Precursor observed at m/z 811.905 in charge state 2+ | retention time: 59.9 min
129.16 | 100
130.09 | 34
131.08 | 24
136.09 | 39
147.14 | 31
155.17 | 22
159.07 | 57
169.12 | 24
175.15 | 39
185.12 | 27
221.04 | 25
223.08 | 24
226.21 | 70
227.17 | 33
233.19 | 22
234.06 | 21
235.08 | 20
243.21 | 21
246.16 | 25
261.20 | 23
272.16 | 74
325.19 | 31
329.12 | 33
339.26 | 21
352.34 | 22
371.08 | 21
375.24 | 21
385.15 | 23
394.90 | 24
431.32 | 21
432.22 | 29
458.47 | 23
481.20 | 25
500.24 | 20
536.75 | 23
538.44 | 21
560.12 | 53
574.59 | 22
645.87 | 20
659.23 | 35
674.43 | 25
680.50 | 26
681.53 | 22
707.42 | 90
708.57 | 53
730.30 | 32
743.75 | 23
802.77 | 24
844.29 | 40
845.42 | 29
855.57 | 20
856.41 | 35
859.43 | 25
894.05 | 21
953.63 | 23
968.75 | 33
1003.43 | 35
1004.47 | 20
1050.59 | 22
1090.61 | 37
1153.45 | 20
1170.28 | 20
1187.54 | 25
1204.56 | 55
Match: SALFNSGSEAVENAVK
Match confidence: very strong
Modifications: none | Backbone bonds with an ion: 12 of 15 | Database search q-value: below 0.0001 | Protein match: 4-aminobutyrate aminotransferase (gabT, I7GA14) | Residues: 120-135 | Measured neutral mass: 1621.795 Da
Peak labels: 129.16 = y1-H2O, 147.14 = y1, 159.07 = b2, 246.16 = y2, 272.16 = b3, 431.32 = y4, 560.12 = y5, 659.23 = y6, 730.30 = y7, 802.77 = precursor-H2O^2, 859.43 = y8, 1003.43 = y10, 1004.47 = y10+i, 1090.61 = y11, 1187.54 = y12-NH3, 1204.56 = y12

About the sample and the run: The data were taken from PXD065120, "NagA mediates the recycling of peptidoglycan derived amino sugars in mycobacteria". The biological source of the sample is Mycolicibacterium smegmatis. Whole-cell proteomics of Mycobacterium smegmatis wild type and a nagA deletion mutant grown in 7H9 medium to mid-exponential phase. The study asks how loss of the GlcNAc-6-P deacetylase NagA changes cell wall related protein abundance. Conditions of this sample: material: whole cells; medium: Middlebrook 7H9; time: mid-exponential phase (OD600 0.8); genotype: nagA deletion mutant. Proteolytic enzyme: trypsin. MS used: Orbitrap Fusion. Expect fragment mass errors of up to 0.5 m/z.